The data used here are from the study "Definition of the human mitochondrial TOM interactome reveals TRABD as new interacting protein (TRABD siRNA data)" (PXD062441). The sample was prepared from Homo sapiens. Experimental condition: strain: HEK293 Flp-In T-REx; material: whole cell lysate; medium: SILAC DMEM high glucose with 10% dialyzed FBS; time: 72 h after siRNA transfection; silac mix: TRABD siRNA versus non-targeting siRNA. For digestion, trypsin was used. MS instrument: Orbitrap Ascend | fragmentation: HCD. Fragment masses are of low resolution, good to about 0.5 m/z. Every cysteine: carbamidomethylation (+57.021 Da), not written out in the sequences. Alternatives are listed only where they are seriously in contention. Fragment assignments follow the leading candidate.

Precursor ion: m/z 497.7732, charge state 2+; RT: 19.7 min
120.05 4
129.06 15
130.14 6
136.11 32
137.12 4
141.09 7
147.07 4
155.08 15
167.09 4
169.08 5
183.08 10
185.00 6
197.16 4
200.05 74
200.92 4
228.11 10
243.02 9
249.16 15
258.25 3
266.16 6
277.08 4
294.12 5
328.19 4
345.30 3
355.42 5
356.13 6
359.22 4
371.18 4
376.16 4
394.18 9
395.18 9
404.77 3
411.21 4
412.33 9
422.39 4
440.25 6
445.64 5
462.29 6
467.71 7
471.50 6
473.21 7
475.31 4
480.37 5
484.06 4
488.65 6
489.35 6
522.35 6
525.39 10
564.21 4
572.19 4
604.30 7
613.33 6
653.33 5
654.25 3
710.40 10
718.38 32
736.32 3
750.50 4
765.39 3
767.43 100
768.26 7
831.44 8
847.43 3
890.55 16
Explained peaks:
mz,ion
155.08,y1
412.33,y3
525.39,y4
653.33,y5
710.40,y6
767.43,y7
228.11,b2
266.16,y2-18
394.18,y3-18
395.18,y3-17
200.05,a2
768.26,y7 M+1
Leading candidate: NIGGQIQEK[Label:13C(6)15N(2)]
Estimated probability: 99%
PTMs: a heavy SILAC label on K9; Molecular formula: C35[13C]6H71N11[15N]2O15; Monoisotopic mass: 993.5335 Da; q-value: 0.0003; Residues the ladder does not order: N1-I2, Q7-E8